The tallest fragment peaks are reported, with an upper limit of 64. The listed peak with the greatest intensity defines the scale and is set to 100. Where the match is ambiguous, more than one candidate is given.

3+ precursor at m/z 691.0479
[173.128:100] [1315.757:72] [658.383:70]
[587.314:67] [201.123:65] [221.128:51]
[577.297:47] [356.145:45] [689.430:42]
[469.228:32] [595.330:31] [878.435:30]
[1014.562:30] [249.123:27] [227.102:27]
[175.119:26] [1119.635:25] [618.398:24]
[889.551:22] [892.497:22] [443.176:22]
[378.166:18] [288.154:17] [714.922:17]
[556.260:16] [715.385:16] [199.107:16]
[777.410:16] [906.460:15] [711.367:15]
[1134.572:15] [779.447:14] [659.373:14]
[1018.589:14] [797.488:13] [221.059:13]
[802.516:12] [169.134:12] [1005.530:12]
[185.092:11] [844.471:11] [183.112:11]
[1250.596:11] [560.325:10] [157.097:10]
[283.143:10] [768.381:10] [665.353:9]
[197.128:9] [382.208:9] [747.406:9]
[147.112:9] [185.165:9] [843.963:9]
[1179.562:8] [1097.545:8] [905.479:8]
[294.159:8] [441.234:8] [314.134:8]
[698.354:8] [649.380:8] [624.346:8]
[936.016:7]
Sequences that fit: {"SLSPEELPVTESLATTLKR": 0.99}
Mods: none
Molecular formula: C90H155N23O32
Calculated mass: 2070.1208 Da
Mass error: +0.5 ppm
Bonds covered: 13 of 18
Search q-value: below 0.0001
Residues whose order the peaks leave open: S1-L2, P8-V9, T15-K18
Annotation:
- 157.097: internal SP-CO
- 169.134: internal PV-CO
- 173.128: a2
- 175.119: y1
- 183.112: b2-H2O
- 185.092: internal SP
- 197.128: internal PV
- 199.107: internal PE-CO
- 201.123: b2
- 227.102: internal PE
- 288.154: b3
- 314.134: internal SPE
- 356.145: internal PEE
- 443.176: internal SPEE
- 469.228: internal PEEL
- 560.325: y10²⁺
- 595.330: y16³⁺
- 618.398: y5
- 624.346: y17³⁺
- 649.380: y12-H2O²⁺
- 658.383: y12²⁺
- 665.353: internal PEELPV
- 689.430: y6
- 714.922: y13²⁺
- 779.447: y14²⁺
- 802.516: y7
- 843.963: y15²⁺
- 844.471: y15²⁺+i
- 889.551: y8
- 892.497: y16²⁺
- 936.016: y17²⁺
- 1018.589: y9
- 1119.635: y10
- 1315.757: y12
Apparently also in the isolation window: VTEPGNIIASDVYQPSLDR [z=3] - y5 587.314, b7 711.367, y7 878.435, b11 1097.545, y10 1179.562, y11 1250.596

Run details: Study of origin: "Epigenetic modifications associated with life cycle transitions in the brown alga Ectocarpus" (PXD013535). The analysed material came from Ectocarpus siliculosus. Recorded for this sample: strain: Ec32; material: histones from isolated nuclei; extract: acid-extracted histones, SDS-PAGE gel band, protease digest. The proteins had been digested by trypsin. Mass spectrometer: Q Exactive HF-X. Fragmentation method: HCD.